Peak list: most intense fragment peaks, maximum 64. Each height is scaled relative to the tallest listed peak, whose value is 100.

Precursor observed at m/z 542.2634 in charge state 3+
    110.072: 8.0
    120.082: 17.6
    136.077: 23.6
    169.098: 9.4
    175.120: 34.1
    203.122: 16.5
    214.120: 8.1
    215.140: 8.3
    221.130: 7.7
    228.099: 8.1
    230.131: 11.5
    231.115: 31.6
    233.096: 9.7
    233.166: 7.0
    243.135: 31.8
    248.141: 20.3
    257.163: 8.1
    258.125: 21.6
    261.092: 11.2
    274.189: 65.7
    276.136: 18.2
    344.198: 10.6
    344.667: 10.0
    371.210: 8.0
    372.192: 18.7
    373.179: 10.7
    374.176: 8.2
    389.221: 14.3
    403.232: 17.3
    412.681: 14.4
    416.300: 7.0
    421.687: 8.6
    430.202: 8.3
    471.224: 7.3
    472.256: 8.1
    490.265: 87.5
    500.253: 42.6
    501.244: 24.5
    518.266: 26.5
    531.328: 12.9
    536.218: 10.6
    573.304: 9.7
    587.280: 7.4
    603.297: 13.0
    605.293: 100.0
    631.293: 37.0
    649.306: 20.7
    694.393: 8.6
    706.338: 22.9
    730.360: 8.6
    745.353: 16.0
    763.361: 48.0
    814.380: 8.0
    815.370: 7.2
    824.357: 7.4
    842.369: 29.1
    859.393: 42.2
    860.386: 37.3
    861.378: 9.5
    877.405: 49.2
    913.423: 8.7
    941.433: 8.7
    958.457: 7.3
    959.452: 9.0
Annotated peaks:
y1 +R 175.120
y2 +V 274.189
y3 +E 403.232
y4 +S 490.265
y5 +D 605.293
y6 +T 706.338
y7 +G 763.361
y8 +N 877.405
b2 +QF 276.136
b3 +I 389.221
b4 +E 518.266
b5 +M 649.306
y2-NH3 257.163
y4-H2O 472.256
y5-H2O 587.280
y6-H2O++ 344.667
y7-H2O 745.353
y7-H2O++ 373.179
y8-H2O 859.393
y8-NH3 860.386
y8-H2O++ 430.202
y9-H2O 958.457
y9-NH3 959.452
b2-H2O 258.125
b3-H2O 371.210
b3-NH3 372.192
b4-H2O 500.253
b5-H2O 631.293
b6-H2O 730.360
a2 248.141
int VN 214.120
int IE-CO 215.140
int EM-CO 233.096
int IE 243.135
int EM 261.092
int IEM 374.176
imm. F 120.082
Peptide candidates:
1. QFIEMVNGTDSEVR 99%
Modifications: none | Chemical formula: C68H109N19O25S | Mass error: +7.4 ppm | Intensity explained: 74% | Bond coverage: 12 of 13 | Protein match: Ran-binding protein 9 (RANBP9, Q96S59) | Position in protein: 448-461 | Taxon: Homo sapiens | Neutral mass: 1623.768 Da | Residues the ladder does not order: Q1-F2

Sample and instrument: Organism(s): Homo sapiens. The protein sample was treated with trypsin for digestion. Fragmentation | HCD.